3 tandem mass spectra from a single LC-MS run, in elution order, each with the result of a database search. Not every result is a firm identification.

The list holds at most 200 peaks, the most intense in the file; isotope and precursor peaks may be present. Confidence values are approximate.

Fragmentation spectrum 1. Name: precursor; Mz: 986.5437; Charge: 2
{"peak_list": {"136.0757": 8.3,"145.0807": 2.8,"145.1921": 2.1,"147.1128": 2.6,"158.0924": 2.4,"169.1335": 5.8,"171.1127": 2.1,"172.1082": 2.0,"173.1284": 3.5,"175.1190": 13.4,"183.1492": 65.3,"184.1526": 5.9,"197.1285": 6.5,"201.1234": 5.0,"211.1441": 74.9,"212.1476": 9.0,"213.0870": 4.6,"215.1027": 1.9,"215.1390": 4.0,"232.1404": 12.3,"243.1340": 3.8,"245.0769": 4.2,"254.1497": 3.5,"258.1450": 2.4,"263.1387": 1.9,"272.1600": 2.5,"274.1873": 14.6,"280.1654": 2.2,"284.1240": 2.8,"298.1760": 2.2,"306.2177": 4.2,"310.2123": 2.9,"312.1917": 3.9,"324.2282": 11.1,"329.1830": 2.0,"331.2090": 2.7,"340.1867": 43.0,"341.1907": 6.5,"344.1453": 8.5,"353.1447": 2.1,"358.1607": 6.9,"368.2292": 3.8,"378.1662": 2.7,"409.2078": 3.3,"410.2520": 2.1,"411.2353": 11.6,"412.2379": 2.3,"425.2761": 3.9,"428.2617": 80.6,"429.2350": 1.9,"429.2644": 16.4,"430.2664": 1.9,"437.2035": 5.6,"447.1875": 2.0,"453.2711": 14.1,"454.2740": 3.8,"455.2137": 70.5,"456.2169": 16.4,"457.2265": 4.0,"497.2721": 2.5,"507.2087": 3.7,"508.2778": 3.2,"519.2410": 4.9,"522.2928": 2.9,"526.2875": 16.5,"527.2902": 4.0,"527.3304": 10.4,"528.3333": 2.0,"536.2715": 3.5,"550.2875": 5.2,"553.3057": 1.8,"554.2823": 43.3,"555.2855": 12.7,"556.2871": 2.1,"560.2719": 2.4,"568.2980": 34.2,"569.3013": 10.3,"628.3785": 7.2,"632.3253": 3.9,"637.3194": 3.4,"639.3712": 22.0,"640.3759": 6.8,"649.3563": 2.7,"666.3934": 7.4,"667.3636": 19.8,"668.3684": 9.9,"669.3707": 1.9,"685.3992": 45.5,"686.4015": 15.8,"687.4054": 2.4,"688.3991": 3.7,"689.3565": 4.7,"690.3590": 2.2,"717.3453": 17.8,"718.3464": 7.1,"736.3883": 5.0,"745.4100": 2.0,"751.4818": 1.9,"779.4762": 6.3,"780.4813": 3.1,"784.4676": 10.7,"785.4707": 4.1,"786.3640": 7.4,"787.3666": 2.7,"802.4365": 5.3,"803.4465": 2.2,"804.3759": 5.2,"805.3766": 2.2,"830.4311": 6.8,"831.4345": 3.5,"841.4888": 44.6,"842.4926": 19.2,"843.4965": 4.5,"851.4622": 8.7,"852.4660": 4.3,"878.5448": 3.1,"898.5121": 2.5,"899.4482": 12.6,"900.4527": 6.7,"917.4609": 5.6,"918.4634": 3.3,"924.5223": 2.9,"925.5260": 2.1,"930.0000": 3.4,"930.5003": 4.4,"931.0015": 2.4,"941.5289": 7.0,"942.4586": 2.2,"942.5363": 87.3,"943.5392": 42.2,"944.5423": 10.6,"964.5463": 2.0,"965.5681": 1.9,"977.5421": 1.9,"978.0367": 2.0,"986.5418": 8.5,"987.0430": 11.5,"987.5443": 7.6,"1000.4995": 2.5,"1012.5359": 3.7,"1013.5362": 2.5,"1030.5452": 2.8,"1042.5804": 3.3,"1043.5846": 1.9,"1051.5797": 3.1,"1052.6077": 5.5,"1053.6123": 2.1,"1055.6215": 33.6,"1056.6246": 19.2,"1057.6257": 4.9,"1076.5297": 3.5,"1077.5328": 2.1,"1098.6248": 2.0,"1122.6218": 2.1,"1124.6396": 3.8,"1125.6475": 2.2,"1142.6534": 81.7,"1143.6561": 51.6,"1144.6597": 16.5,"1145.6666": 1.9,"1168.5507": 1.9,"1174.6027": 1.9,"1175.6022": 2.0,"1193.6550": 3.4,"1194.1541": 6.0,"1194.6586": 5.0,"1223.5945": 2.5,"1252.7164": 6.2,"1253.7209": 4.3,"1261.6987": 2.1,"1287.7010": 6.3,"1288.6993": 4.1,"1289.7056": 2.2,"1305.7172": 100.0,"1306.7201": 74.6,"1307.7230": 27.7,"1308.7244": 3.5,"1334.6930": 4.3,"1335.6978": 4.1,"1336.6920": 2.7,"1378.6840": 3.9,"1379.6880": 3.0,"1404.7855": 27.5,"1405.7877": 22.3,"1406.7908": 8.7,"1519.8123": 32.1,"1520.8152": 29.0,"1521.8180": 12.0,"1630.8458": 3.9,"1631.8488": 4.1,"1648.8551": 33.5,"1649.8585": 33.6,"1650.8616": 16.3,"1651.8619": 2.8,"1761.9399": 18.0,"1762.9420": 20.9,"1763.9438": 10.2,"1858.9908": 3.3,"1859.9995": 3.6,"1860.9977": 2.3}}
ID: IPIQ[+0.9840]DVYSITGVGTVPVGR - 99%
Labelled peaks:
- 136.0757: imm(Y)
- 158.0924: y1-17
- 169.1335: internal VP-28
- 173.1284: internal SI-28
- 175.1190: y1
- 183.1492: a2
- 184.1526: a2 M+1
- 197.1285: internal VP
- 201.1234: internal SI
- 211.1441: b2
- 212.1476: b2 M+1
- 215.1027: internal DV
- 215.1390: internal IT
- 232.1404: y2
- 243.1340: internal IQ[+0.9840]
- 245.0769: internal Q[+0.9840]D
- 254.1497: internal PVG
- 258.1450: internal TGV
- 263.1387: internal VY
- 272.1600: internal ITG
- 280.1654: internal TVP-18
- 298.1760: internal TVP
- 306.2177: b3-18
- 324.2282: b3
- 331.2090: y3
- 340.1867: internal PIQ[+0.9840]
- 341.1907: internal PIQ[+0.9840] M+1
- 344.1453: internal Q[+0.9840]DV
- 358.1607: internal IQ[+0.9840]D
- 378.1662: internal DVY
- 410.2520: y4-18
- 411.2353: y4-17
- 412.2379: y4-17 M+1
- 425.2761: a4
- 428.2617: y4
- 429.2644: y4 M+1
- 430.2664: y4 M+2
- 453.2711: b4
- 454.2740: b4 M+1
- 455.2137: internal PIQ[+0.9840]D
- 456.2169: internal PIQ[+0.9840]D M+1
- 457.2265: internal IQ[+0.9840]DV
- 507.2087: internal Q[+0.9840]DVY
- 527.3304: y5
- 528.3333: y5 M+1
- 550.2875: b5-18
- 554.2823: internal PIQ[+0.9840]DV
- 555.2855: internal PIQ[+0.9840]DV M+1
- 556.2871: internal PIQ[+0.9840]DV M+2
- 568.2980: b5
- 569.3013: b5 M+1
- 628.3785: y6
- 639.3712: a6
- 640.3759: a6 M+1
- 649.3563: b6-18
- 667.3636: b6
- 668.3684: b6 M+1
- 669.3707: b6 M+2
- 685.3992: y7
- 686.4015: y7 M+1
- 687.4054: y7 M+2
- 717.3453: internal PIQ[+0.9840]DVY
- 718.3464: internal PIQ[+0.9840]DVY M+1
- 784.4676: y8
- 785.4707: y8 M+1
- 802.4365: a7
- 803.4465: a7 M+1
- 830.4311: b7
- 831.4345: b7 M+1
- 841.4888: y9
- 842.4926: y9 M+1
- 843.4965: y9 M+2
- 899.4482: b8-18
- 900.4527: b8-18 M+1
- 917.4609: b8
- 918.4634: b8 M+1
- 924.5223: y10-18
- 925.5260: y10-18 M+1
- 930.0000: y18^2
- 930.5003: y18^2 M+1
- 931.0015: y18^2 M+2
- 942.5363: y10
- 943.5392: y10 M+1
- 944.5423: y10 M+2
- 977.5421: precursor-18^2
- 978.0367: precursor-18^2 M+1
- 986.5418: precursor^2
- 987.0430: precursor^2 M+1
- 987.5443: precursor^2 M+2
- 1012.5359: b9-18
- 1013.5362: b9-18 M+1
- 1030.5452: b9
- 1055.6215: y11
- 1056.6246: y11 M+1
- 1057.6257: y11 M+2
- 1124.6396: y12-18
- 1125.6475: y12-18 M+1
- 1142.6534: y12
- 1143.6561: y12 M+1
- 1144.6597: y12 M+2
- 1145.6666: y12 M+3
- 1305.7172: y13
- 1306.7201: y13 M+1
- 1307.7230: y13 M+2
- 1308.7244: y13 M+3
- 1404.7855: y14
- 1405.7877: y14 M+1
- 1406.7908: y14 M+2
- 1519.8123: y15
- 1520.8152: y15 M+1
- 1521.8180: y15 M+2
- 1630.8458: y16-18
- 1631.8488: y16-18 M+1
- 1648.8551: y16
- 1649.8585: y16 M+1
- 1650.8616: y16 M+2
- 1651.8619: y16 M+3
- 1761.9399: y17
- 1762.9420: y17 M+1
- 1763.9438: y17 M+2
- 1858.9908: y18
- 1859.9995: y18 M+1
- 1860.9977: y18 M+2

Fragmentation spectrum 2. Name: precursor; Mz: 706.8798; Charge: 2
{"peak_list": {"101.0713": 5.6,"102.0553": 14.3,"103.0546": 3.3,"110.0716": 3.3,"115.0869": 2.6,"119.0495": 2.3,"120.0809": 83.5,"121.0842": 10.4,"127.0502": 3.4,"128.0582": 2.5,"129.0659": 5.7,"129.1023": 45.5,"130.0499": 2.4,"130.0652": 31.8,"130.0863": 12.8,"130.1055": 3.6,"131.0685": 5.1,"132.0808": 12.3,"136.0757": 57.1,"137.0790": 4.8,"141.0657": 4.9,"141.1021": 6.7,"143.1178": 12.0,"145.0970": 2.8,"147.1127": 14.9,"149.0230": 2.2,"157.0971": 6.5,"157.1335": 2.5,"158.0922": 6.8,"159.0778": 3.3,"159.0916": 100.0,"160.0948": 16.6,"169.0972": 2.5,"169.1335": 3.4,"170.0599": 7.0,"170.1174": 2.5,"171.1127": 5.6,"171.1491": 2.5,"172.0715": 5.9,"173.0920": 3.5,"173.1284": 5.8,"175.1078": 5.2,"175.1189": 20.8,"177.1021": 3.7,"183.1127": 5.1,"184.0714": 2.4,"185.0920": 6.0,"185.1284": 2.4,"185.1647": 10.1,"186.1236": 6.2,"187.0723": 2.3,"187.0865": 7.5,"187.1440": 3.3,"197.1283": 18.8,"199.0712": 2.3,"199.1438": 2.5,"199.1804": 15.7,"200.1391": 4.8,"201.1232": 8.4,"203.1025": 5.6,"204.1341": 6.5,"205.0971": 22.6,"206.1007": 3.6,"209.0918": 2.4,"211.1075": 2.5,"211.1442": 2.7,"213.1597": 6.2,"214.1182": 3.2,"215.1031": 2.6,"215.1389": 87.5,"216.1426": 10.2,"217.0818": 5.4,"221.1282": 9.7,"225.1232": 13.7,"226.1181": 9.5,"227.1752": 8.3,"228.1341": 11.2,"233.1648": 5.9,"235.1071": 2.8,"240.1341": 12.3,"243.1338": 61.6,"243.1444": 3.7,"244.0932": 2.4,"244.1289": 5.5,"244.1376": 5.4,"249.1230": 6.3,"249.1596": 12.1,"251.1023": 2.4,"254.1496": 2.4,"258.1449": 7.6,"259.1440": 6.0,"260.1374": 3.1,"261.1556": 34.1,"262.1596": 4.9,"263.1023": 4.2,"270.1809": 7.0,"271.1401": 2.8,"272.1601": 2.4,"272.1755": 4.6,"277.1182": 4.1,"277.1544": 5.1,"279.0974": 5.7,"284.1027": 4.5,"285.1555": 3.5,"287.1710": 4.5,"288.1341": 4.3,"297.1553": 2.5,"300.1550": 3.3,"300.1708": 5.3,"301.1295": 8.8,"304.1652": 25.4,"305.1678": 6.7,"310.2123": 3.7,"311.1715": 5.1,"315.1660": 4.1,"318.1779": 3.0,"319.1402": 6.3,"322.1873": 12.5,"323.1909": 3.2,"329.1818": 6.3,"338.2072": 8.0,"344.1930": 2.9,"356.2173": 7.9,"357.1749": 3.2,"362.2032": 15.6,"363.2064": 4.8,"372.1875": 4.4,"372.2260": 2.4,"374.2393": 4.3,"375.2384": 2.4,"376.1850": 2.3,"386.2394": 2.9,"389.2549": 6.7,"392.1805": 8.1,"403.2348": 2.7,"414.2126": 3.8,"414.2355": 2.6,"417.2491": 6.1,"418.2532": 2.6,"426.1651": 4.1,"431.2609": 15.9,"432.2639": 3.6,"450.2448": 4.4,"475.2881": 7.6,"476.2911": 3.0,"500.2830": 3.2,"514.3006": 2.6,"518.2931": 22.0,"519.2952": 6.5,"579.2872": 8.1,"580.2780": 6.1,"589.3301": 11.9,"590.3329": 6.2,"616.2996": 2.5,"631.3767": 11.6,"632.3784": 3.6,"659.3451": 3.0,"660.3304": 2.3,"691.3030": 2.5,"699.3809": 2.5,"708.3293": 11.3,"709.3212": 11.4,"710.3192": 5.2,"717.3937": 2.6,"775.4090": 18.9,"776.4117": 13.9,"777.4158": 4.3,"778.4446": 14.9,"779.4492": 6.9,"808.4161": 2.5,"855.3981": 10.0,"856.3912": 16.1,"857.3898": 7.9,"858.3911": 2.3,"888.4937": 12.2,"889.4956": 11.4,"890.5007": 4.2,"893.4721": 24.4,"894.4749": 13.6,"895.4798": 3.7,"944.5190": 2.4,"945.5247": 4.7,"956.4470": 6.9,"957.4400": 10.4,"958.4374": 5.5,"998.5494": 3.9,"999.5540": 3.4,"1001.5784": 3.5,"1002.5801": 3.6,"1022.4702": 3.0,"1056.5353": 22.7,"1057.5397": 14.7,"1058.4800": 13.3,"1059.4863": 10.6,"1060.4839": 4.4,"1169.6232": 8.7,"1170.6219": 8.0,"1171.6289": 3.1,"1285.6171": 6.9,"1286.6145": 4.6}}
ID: ELLYDFLSGLNK with an M+1 precursor - 99%
Labelled peaks:
- 102.0553: a1
- 120.0809: imm(F)
- 121.0842: imm(F) M+1
- 129.1023: y1-18
- 130.0863: y1-17
- 136.0757: imm(Y)
- 137.0790: imm(Y) M+1
- 147.1127: y1
- 215.1389: a2
- 216.1426: a2 M+1
- 225.1232: b2-18
- 240.1341: internal LSG-18
- 243.1338: b2
- 243.1444: y2-18
- 244.1289: y2-17
- 258.1449: internal LSG
- 261.1556: y2
- 262.1596: y2 M+1
- 285.1555: internal GLN
- 338.2072: b3-18
- 356.2173: b3
- 372.1875: internal SGLN
- 374.2393: y3
- 376.1850: internal DFL
- 392.1805: internal LYD
- 414.2355: y4-17
- 426.1651: internal YDF
- 431.2609: y4
- 432.2639: y4 M+1
- 500.2830: y5-18
- 518.2931: y5
- 519.2952: y5 M+1
- 616.2996: b5-18
- 631.3767: y6
- 632.3784: y6 M+1
- 778.4446: y7
- 779.4492: y7 M+1
- 893.4721: y8
- 894.4749: y8 M+1
- 895.4798: y8 M+2
- 1056.5353: y9
- 1057.5397: y9 M+1
- 1169.6232: y10
- 1170.6219: y10 M+1
- 1171.6289: y10 M+2

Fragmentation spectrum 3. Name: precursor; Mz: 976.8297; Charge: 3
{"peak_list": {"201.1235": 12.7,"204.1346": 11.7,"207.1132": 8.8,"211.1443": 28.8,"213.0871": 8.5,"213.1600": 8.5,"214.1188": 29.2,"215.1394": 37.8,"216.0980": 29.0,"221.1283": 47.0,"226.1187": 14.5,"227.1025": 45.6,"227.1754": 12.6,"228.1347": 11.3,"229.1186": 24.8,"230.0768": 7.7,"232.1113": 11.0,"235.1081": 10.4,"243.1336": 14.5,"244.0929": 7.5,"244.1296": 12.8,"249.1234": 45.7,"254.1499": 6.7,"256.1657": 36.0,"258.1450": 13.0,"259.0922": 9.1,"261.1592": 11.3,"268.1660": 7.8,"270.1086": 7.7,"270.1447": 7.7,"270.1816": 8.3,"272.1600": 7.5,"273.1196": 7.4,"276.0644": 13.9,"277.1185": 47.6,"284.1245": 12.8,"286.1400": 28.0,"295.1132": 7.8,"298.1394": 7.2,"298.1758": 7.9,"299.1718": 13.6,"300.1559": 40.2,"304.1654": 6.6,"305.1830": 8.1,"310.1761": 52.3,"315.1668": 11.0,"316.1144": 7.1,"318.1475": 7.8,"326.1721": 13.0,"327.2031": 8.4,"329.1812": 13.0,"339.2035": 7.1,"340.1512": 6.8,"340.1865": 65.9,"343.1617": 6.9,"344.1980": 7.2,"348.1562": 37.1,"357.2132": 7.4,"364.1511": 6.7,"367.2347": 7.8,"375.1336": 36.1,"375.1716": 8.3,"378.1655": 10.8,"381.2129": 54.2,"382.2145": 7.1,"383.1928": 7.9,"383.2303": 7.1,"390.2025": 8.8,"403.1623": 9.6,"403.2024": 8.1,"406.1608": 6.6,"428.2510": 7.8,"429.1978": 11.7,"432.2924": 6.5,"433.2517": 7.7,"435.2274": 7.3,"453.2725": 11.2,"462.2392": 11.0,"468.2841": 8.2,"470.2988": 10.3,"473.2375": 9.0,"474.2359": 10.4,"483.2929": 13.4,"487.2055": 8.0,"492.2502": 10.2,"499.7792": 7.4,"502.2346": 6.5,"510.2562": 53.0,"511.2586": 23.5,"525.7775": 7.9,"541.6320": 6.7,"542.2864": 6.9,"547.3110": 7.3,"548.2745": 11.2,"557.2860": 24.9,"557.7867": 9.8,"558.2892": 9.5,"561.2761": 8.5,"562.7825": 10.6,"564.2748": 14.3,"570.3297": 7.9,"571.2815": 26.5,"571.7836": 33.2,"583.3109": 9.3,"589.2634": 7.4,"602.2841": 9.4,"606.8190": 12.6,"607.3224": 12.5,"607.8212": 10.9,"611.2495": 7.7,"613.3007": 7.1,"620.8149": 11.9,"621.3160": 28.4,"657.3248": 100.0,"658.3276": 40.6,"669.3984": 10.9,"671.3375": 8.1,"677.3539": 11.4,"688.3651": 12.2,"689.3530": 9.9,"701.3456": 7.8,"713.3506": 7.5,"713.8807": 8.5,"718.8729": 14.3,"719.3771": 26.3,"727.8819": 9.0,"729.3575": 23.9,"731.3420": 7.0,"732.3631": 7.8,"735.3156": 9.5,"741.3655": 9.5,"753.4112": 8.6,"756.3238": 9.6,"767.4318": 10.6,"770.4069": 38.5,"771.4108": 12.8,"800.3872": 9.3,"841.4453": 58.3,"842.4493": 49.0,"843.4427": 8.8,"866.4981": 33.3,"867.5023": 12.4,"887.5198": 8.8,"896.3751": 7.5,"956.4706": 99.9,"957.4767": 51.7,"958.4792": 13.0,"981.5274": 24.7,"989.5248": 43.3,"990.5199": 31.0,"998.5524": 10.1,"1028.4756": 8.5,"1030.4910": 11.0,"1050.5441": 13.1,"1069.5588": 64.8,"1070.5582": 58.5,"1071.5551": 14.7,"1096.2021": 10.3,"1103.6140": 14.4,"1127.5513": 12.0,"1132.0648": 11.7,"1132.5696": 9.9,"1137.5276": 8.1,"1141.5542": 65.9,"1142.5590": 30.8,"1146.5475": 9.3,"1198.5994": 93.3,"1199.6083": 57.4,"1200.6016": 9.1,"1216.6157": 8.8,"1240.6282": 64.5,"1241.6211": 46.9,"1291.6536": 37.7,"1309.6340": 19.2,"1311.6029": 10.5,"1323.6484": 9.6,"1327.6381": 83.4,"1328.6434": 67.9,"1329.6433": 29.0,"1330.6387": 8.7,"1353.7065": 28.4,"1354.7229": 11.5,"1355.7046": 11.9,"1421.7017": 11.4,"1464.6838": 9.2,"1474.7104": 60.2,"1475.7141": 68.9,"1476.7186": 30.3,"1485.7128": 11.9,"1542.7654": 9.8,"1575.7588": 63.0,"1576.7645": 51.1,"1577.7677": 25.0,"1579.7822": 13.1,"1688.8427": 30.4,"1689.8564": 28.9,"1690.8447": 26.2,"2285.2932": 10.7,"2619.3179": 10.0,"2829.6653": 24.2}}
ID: INSDLANDLGNLVSRTVAM[+15.9949]IDKYFGGK with an M+1 precursor - 25%; or INSDLANDLGN[+0.9840]LVSRTVAM[+15.9949]IDKYFGGK - 10%; or INSDLAN[+0.9840]DLGNLVSRTVAM[+15.9949]IDKYFGGK - 5%; or IN[+0.9840]SDLANDLGNLVSRTVAM[+15.9949]IDKYFGGK - 5%
Either deamidation, or the instrument picked a heavier isotope.
Labelled peaks (first sequence):
- 204.1346: y2
- 228.1347: b2
- 244.1296: y3-17
- 261.1592: y3
- 298.1394: b3-17
- 315.1668: b3
- 564.2748: y10-18^2
- 571.2815: y5
- 956.4706: b9
- 957.4767: b9 M+1
- 958.4792: b9 M+2
- 1127.5513: b11
- 1240.6282: b12
- 1241.6211: b12 M+1
- 1353.7065: b25-18^2

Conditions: A cellulose-degrading, methane-producing microbial consortium (SEM1b) enriched from a biogas reactor was grown on spruce cellulose and sampled over its life cycle at eight time points in triplicate flasks. Metaproteomics, with metatranscriptomics and metabolomics, was used to estimate absolute protein and RNA levels and protein-to-RNA ratios per population over time. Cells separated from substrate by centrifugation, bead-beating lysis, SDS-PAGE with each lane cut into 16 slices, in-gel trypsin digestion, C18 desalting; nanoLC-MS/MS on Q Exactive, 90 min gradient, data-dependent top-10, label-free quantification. Sample details: organism: SEM1b microbial consortium (Ruminiclostridium thermocellum, Coprothermobacter proteolyticus, Methanothermobacter thermautotrophicus and others); material: cells from culture; medium: spruce cellulose medium; time: 23 h. Digest: trypsin. Fragmentation: HCD; instrument: Q Exactive.